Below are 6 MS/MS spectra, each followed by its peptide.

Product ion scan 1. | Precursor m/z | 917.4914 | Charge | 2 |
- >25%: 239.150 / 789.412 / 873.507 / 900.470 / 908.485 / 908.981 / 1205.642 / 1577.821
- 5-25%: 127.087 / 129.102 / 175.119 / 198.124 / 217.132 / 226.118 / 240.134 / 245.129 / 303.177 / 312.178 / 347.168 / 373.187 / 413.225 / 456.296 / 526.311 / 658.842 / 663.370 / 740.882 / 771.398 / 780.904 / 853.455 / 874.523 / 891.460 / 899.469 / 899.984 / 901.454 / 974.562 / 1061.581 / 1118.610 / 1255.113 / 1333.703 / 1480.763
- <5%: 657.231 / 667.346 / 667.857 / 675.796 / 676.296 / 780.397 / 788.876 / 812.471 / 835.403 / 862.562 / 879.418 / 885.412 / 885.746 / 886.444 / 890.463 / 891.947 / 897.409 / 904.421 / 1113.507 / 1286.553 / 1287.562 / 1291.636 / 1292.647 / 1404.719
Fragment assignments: 175.119 y1+ +R | 312.178 y2+ +H | 413.225 y3+ +T | 526.311 y4+ +L | 663.370 y5+ +H | 873.507 y7+ +PL | 974.562 y8+ +T | 1061.581 y9+ +S | 1118.610 y10+ +G | 1205.642 y11+ +S | 1333.703 y12+ +Q | 667.346 y12++ | 1480.763 y13+ +F | 740.882 y13++ | 1577.821 y14+ +P | 789.412 y14++ | 853.455 y15++ +K | 658.842 y12-NH3++ | 780.397 y14-H2O++ | 780.904 y14-NH3++ | 239.150 b2-H2O+ | 240.134 b2-NH3+ | 1291.636 b12-NH3+ | 1404.719 b13-NH3+ | 908.485 precursor-H2O++ | 908.981 precursor-NH3++ | 217.132 int PF-CO | 245.129 int PF | 373.187 int PFQ | 1292.647 b12-NH3+ 13C
Rank 1: QKPFQSGSTPLHLTHR (99%)
Mods: none | Chemical formula: C81H128N26O23 | Precursor error: +2.0 ppm | Bond coverage: 14 of 15 | Protein match: WD repeat and HMG-box DNA-binding protein 1 (WDHD1, O75717) | Protein's organism: Homo sapiens

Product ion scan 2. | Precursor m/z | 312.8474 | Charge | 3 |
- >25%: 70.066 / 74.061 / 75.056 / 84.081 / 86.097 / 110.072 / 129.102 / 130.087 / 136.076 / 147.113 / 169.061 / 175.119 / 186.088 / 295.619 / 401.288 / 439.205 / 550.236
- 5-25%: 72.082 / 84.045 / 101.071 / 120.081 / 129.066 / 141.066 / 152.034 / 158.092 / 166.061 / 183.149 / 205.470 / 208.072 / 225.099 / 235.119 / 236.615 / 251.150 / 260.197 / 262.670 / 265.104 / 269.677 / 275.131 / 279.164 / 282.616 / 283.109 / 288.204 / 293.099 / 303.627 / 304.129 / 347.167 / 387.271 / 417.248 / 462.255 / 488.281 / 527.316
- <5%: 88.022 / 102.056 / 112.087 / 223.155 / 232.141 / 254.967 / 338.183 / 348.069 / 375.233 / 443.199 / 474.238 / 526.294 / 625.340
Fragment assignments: 147.113 y1+ +K | 74.061 y1++ | 417.248 y4+ +AAQ | 488.281 y5+ +A | 625.340 y6+ +H | 279.164 y8+++ +PL | 129.102 y1-H2O+ | 130.087 y1-NH3+ | 70.066 immonium P | 84.045 immonium Q-NH3 | 84.081 immonium K-NH3 | 86.097 immonium L/I | 101.071 immonium Q | 110.072 immonium H
Rank 1: TPLHAAAQK (95%)
Mods: none | Chemical formula: C41H69N13O12 | Precursor error: +1.6 ppm | Bond coverage: 5 of 8 | Protein match: Histone-lysine N-methyltransferase EHMT2 (EHMT2, Q96KQ7) | Protein's organism: Homo sapiens

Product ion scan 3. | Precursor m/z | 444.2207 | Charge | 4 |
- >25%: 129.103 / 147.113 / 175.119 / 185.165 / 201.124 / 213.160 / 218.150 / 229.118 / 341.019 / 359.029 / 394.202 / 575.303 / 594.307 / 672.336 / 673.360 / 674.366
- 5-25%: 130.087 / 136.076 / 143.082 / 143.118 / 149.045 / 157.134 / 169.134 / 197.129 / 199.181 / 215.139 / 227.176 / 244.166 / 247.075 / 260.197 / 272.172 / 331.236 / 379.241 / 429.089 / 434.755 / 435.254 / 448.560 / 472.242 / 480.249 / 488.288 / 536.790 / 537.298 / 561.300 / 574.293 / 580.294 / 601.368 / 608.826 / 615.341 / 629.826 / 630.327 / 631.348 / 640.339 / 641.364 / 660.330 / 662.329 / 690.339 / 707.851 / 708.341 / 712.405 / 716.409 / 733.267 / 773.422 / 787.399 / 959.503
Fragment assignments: 147.113 y1+ +K | 615.341 y5+ | 712.405 y6+ +P | 580.294 y10++ | 672.336 y12++ +PS | 448.560 y12+++ | 707.851 y13++ +A | 472.242 y13+++ | 247.075 b2+ +MD | 129.103 y1-H2O+ | 130.087 y1-NH3+ | 640.339 y12-CH4SO++
Rank 1: MDLAPSKDM[+15.9949]GPPKENK (90%)
Mods: oxidation on M9 | Chemical formula: C74H124N20O26S2 | Precursor error: +5.6 ppm | Bond coverage: 7 of 15 | Protein match: Microtubule-associated protein 4 (MAP4, P27816) | Protein's organism: Homo sapiens

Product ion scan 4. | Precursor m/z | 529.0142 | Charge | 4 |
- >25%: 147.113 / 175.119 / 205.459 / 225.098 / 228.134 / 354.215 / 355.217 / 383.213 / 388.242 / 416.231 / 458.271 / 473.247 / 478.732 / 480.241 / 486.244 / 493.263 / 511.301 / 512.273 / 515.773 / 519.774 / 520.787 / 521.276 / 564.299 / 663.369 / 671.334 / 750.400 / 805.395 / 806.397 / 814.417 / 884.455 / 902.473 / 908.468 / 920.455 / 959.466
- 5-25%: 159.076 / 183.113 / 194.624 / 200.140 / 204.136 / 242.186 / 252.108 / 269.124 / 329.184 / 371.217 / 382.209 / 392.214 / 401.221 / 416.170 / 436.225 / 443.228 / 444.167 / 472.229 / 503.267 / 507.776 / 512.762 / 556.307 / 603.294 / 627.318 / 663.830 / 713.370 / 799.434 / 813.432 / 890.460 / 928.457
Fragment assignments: 147.113 y1+ +K | 392.214 y4+ +SAS | 493.263 y5+ +T | 564.299 y6+ +A | 663.369 y7+ +V | 750.400 y8+ +S | 908.468 y10+ +GT | 225.098 b2+ +SH | 805.395 b8+ | 959.466 b10+ +PG | 480.241 b10++ | 603.294 b12++ +VM[+15.9949] | 890.460 y10-H2O+
Rank 1: SHLVHGSSPGVM[+15.9949]GTSVATSASK (90%)
Mods: oxidation on M12 | Chemical formula: C87H145N27O32S | Precursor error: +0.3 ppm | Bond coverage: 10 of 21 | Protein match: Nuclear pore complex protein Nup214 (NUP214, P35658) | Protein's organism: Homo sapiens

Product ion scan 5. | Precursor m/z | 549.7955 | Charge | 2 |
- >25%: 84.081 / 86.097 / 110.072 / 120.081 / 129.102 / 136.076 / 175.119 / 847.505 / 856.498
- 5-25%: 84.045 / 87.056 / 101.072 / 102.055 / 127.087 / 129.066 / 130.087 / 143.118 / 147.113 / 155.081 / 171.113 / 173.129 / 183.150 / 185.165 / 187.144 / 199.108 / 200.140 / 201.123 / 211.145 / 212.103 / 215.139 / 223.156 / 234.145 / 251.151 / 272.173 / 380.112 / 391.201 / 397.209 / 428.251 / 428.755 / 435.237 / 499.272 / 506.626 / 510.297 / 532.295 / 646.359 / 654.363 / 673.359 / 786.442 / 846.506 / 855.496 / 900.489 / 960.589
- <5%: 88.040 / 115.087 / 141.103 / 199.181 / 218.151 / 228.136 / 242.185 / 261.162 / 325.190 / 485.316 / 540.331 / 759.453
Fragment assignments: 147.113 y1+ +K | 234.145 y2+ +S | 397.209 y3+ +Y | 510.297 y4+ +I | 673.359 y5+ +Y | 786.442 y6+ +L | 900.489 y7+ +N | 499.272 y8++ +P | 199.108 b2+ +TP | 129.102 y1-H2O+ | 130.087 y1-NH3+ | 171.113 a2+ | 325.190 int PNL | 391.201 int NLY | 84.081 immonium K-NH3 | 86.097 immonium L/I | 87.056 immonium N | 136.076 immonium Y
Rank 1: TPNLYIYSK (99%)
Mods: none | Chemical formula: C52H79N11O15 | Precursor error: +0.7 ppm | Bond coverage: 8 of 8 | Protein match: ZZ-type zinc finger-containing protein 3 (ZZZ3, Q8IYH5) | Protein's organism: Homo sapiens

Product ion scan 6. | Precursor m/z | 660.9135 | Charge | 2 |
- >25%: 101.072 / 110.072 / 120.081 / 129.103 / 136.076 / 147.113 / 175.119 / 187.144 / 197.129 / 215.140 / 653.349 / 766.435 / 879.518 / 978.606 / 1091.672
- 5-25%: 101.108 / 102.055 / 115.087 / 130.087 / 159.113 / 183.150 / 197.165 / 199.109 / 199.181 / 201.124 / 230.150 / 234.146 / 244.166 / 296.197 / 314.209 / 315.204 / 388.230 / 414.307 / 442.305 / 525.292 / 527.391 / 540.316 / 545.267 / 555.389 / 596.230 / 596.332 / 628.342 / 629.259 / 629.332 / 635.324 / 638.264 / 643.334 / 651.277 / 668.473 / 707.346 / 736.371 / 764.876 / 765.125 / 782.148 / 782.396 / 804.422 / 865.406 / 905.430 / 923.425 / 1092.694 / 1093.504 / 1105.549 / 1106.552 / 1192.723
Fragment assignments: 175.119 y1+ +R | 388.230 y4+ +GVG | 525.292 y5+ +H | 596.332 y6+ +A | 653.349 y7+ +G | 766.435 y8+ +L | 879.518 y9+ +L | 1091.672 y11+ +LV | 1192.723 y12+ +T | 230.150 b2+ +KT | 442.305 b4+ +LV | 555.389 b5+ +L | 668.473 b6+ +L | 101.108 a1+ | 414.307 a4+ | 527.391 a5+ | 296.197 int TLV-H2O | 314.209 int TLV | 110.072 immonium H
Rank 1: KTLVLLGAHGVGR (99%)
Mods: none | Chemical formula: C59H105N19O15 | Precursor error: +6.6 ppm | Bond coverage: 9 of 12 | Protein match: Peripheral plasma membrane protein CASK (CASK, O14936) | Protein's organism: Homo sapiens

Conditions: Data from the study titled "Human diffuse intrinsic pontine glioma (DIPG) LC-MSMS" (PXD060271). The sample material stems from Homo sapiens. Sample details: material: cells; extract: anti-Flag immunoprecipitation. Enzyme used for proteolysis: trypsin. For these measurements the instrument was Q Exactive HF and fragmentation was done by HCD.